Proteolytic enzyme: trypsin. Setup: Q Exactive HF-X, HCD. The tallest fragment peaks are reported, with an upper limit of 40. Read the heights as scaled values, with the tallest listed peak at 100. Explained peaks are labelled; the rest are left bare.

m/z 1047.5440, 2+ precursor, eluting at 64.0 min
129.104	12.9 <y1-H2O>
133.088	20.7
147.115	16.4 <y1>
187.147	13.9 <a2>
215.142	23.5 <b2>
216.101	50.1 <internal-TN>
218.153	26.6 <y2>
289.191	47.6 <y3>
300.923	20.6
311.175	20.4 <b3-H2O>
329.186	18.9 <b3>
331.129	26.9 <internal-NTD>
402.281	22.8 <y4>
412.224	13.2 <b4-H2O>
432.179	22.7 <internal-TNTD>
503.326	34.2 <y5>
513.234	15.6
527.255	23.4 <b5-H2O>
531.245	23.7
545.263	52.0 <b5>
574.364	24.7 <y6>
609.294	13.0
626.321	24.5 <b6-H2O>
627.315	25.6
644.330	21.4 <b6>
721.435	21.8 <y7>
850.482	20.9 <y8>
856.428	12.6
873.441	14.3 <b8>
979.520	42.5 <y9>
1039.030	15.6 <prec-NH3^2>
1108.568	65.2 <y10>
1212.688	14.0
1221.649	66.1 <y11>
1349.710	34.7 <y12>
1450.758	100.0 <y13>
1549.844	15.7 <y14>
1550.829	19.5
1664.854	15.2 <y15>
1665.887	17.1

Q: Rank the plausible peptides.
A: LTNTDVTQLEEEFATLAAK - 99%

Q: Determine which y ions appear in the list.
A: y1, y2, y3, y4, y5, y6, y7, y8, y9, y10, y11, y12, y13, y14 and y15.

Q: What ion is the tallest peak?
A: That's y13 at m/z 1450.758, in other words the last 13 residues (TQLEEEFATLAAK), charge 1+.